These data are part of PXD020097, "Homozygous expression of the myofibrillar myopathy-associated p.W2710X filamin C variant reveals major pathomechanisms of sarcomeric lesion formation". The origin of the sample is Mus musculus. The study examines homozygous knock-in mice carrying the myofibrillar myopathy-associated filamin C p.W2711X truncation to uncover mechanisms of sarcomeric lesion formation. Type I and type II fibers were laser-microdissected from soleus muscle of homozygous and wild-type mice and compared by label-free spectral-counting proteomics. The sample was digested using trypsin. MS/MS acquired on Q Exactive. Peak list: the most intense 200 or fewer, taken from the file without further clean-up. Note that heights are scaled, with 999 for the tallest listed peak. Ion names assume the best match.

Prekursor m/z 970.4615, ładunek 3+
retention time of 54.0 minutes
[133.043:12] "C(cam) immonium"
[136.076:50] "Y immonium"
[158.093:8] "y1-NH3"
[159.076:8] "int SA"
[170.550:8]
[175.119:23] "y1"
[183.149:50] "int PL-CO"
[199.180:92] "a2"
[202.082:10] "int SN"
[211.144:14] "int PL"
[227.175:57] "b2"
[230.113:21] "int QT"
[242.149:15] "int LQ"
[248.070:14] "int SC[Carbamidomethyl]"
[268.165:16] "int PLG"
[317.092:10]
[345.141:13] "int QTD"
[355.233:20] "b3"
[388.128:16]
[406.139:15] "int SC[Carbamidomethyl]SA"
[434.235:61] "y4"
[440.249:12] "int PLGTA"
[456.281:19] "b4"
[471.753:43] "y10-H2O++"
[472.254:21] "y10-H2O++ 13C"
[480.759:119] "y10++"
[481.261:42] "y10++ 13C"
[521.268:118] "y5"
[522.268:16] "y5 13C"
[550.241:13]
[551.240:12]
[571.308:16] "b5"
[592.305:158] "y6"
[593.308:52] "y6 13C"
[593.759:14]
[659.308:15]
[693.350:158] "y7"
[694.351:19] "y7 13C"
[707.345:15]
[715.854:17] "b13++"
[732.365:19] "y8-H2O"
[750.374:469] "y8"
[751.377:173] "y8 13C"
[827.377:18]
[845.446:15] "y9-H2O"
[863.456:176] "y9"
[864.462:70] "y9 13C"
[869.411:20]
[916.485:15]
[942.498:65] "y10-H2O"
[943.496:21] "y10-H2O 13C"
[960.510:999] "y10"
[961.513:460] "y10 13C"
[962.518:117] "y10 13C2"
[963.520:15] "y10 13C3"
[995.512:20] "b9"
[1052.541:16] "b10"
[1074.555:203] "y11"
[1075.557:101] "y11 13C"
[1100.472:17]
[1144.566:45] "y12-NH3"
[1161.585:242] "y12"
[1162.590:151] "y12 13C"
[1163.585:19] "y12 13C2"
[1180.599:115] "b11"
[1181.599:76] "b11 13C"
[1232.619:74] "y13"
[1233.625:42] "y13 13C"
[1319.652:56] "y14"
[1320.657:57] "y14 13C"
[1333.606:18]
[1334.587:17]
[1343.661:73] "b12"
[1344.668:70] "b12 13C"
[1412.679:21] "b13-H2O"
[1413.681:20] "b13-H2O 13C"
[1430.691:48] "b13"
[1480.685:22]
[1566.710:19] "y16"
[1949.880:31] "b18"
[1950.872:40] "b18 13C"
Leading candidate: ILQTDLSHSGQYSC[Carbamidomethyl]SASNPLGTASSTAR
ID confidence: 0.99
Close rivals: none
Modified residues: carbamidomethylation on C14 | Formula: C119H193N37O46S | Theoretical neutral mass: 2908.3621 Da | Explained intensity: 96% | From protein: Titin (Ttn, A2ASS6) | Protein positions: 7122-7149 | Organism: Mus musculus